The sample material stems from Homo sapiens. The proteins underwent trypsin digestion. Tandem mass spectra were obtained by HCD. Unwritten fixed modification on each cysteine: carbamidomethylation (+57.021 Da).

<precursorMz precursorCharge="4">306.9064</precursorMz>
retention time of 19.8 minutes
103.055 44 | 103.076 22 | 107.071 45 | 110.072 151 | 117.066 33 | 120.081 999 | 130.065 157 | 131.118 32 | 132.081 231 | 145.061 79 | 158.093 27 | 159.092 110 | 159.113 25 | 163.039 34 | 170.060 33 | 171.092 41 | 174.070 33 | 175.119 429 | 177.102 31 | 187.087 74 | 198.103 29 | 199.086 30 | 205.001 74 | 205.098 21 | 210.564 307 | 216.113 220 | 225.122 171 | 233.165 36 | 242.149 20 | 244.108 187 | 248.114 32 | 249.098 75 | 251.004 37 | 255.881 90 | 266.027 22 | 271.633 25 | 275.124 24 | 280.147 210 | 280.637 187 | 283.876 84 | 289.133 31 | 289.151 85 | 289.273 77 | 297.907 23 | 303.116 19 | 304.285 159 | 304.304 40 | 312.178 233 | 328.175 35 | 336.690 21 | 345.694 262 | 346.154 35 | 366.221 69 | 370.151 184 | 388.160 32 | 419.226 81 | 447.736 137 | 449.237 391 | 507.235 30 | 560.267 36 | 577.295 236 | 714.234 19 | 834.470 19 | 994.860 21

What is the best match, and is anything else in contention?
GWSGFIQHHR
Probability correct: 99%

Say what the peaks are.
m/z 120.081: Imm-F
m/z 175.119: y1
m/z 449.237: y3
m/z 345.694: y5++
m/z 577.295: y4
m/z 312.178: y2
m/z 216.113: a2
m/z 244.108: b2
m/z 280.637: y4-NH3++
m/z 370.151: b4-H2O
m/z 225.122: y3++
m/z 110.072: Imm-H
m/z 447.736: y7++
m/z 159.092: Imm-W
m/z 289.151: y4++
m/z 419.226: y6++
m/z 145.061: int. SG
m/z 560.267: y4-NH3
m/z 117.066: int. SG-CO
m/z 388.160: b4
m/z 177.102: int. GF-CO
m/z 158.093: y1-NH3
m/z 275.124: int. HH
m/z 205.098: int. GF
m/z 242.149: int. IQ

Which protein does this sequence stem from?
Zinc finger protein GLI4 (GLI4, P10075), residues 222 to 231.

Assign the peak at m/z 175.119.
The ion y1 gives the peak at m/z 175.119; it corresponds to the last residue (R), charge 1+.